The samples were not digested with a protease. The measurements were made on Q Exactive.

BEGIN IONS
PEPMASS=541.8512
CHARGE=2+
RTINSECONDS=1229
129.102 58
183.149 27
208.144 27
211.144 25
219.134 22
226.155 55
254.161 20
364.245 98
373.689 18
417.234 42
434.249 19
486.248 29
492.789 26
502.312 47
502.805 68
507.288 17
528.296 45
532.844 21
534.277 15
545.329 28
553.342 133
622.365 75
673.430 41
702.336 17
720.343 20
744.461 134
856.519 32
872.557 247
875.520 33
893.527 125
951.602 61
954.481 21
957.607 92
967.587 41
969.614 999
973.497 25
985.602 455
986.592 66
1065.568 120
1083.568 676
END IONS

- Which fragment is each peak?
  183.149	a2
211.144	b2
219.134	y2
226.155	internal-PK
417.234	y4
528.296	y5-NH3
532.844	precursor-H2O++
545.329	y5
673.430	y6
744.461	y7
872.557	y8
951.602	b9
969.614	y9

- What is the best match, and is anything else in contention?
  {"IPKAKKPTSL": "99%"}

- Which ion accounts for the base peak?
  Peak m/z 969.614 -> y9: the last 9 residues (PKAKKPTSL), charge 1+.

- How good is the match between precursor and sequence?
  A theoretical m/z of 541.8502 puts the error at +1.8 ppm.

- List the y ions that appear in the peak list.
  y2, y4, y5, y6, y7, y8 and y9.